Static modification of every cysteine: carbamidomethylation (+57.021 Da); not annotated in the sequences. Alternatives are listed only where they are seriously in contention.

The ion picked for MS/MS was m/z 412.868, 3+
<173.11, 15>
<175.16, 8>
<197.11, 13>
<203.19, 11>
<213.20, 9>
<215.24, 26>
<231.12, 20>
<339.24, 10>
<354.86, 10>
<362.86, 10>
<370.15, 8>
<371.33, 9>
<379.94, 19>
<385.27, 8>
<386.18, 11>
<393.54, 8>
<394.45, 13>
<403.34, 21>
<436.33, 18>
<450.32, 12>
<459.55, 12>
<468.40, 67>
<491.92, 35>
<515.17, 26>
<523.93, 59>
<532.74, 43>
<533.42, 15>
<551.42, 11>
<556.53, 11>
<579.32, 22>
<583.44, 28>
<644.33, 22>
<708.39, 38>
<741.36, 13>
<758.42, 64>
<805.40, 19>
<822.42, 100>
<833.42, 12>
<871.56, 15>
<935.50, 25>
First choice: ATEINEEM(+15.99)KR (prob. 0.99)
Measured neutral mass: 1235.582 Da
Order not fixed by the main ion series: M8-K9
Explained peaks: b(2) 173.11 | y(1) 175.16 | y(5)++ 354.86 | b(7)-H2O++ 385.27 | b(7)++ 394.45 | y(3) 450.32 | y(7)++ 468.40 | y(8)-H2O++ 523.93 | y(8)++ 532.74 | y(4) 579.32 | y(9)++ 583.44 | y(5) 708.39 | y(6)-NH3 805.40 | y(6) 822.42 | y(7) 935.50

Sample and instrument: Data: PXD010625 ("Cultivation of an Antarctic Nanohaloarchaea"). Sample conditions: run type: fraction series; organism: Candidatus Nanohaloarchaeum antarcticus with Halorubrum lacusprofundi (enrichment co-culture); material: cells (whole cell protein extract); extract: SDS-PAGE gel slice, in-gel trypsin digest; fraction: gel slice 95-175 kDa. Protease for the digest: trypsin. The experiment used Orbitrap Fusion Lumos as its mass spectrometer. MS2 resolution: low (0.5 m/z tolerance).